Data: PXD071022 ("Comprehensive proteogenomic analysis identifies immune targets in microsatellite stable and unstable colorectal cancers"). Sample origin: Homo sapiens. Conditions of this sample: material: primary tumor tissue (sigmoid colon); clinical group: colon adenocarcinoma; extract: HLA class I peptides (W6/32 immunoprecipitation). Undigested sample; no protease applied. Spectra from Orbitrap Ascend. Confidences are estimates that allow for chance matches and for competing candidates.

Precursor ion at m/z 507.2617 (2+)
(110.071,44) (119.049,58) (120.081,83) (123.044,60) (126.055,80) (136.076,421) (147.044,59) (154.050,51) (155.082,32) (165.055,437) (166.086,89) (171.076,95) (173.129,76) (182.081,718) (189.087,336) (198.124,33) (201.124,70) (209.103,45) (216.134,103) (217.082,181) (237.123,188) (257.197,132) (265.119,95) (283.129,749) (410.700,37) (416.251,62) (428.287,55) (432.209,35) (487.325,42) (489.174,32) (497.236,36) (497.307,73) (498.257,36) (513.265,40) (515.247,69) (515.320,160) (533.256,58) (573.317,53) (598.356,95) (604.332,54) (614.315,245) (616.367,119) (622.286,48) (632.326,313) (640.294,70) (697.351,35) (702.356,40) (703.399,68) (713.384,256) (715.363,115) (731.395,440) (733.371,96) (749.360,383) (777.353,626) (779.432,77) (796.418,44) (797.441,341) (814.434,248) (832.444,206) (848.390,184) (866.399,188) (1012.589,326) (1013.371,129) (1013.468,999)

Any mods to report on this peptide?
No modification to report.

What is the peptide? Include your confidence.
SESKTVVTY (confidence 99%)

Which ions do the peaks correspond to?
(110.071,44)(unassigned) (119.049,58)(unassigned) (120.081,83)(unassigned) (123.044,60)(unassigned) (126.055,80)(unassigned) (136.076,421)(imm Y) (147.044,59)(unassigned) (154.050,51)(unassigned) (155.082,32)(unassigned) (165.055,437)(unassigned) (166.086,89)(unassigned) (171.076,95)(unassigned) (173.129,76)(internal TV-CO) (182.081,718)(y1) (189.087,336)(a2) (198.124,33)(internal SK-H2O) (201.124,70)(internal TV) (209.103,45)(unassigned) (216.134,103)(internal SK) (217.082,181)(b2) (237.123,188)(unassigned) (257.197,132)(unassigned) (265.119,95)(y2-H2O) (283.129,749)(y2) (410.700,37)(unassigned) (416.251,62)(internal SKTV) (428.287,55)(internal KTVV) (432.209,35)(b4) (487.325,42)(unassigned) (489.174,32)(unassigned) (497.236,36)(unassigned) (497.307,73)(unassigned) (498.257,36)(parent-H2O(2+)) (513.265,40)(unassigned) (515.247,69)(b5-H2O) (515.320,160)(unassigned) (533.256,58)(b5) (573.317,53)(unassigned) (598.356,95)(unassigned) (604.332,54)(a6) (614.315,245)(b6-H2O) (616.367,119)(unassigned) (622.286,48)(unassigned) (632.326,313)(b6) (640.294,70)(unassigned) (697.351,35)(unassigned) (702.356,40)(unassigned) (703.399,68)(a7) (713.384,256)(b7-H2O) (715.363,115)(unassigned) (731.395,440)(b7) (733.371,96)(unassigned) (749.360,383)(unassigned) (777.353,626)(unassigned) (779.432,77)(y7-H2O) (796.418,44)(unassigned) (797.441,341)(y7) (814.434,248)(b8-H2O) (832.444,206)(b8) (848.390,184)(unassigned) (866.399,188)(unassigned) (1012.589,326)(unassigned) (1013.371,129)(unassigned) (1013.468,999)(unassigned)

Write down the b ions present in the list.
b2, b4, b5, b6, b7 and b8.

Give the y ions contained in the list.
y1, y2 and y7.

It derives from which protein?
ICOS ligand (ICOSLG, O75144), residues 57 to 65.

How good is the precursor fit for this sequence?
The mass error is +1.1 ppm, as the calculated m/z is 507.2611.